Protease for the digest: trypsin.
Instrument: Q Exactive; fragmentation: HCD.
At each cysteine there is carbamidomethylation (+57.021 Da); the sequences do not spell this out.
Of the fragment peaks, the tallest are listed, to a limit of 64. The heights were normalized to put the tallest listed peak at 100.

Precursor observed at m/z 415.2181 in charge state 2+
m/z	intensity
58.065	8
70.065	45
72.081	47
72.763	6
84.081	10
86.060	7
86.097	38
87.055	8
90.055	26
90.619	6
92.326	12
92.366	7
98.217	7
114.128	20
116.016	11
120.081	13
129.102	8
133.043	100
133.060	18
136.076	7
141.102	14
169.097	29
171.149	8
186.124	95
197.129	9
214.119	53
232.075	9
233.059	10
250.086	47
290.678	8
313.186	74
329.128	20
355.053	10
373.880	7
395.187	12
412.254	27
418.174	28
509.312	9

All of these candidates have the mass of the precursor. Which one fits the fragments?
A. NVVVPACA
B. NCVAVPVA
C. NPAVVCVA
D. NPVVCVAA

Chosen: A (NVVVPACA).

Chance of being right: 0.90
Marked peaks: y1 (90.055), y2 (250.086), y4 (418.174), b2 (214.119), b3 (313.186), b4 (412.254), b5 (509.312), y2-H2O (232.075), a1 (87.055), a2 (186.124), internal PA-CO (141.102), internal PA (169.097), internal VP (197.129), internal PAC (329.128), imm. P (70.065), imm. V (72.081), imm. C(cam) (133.043)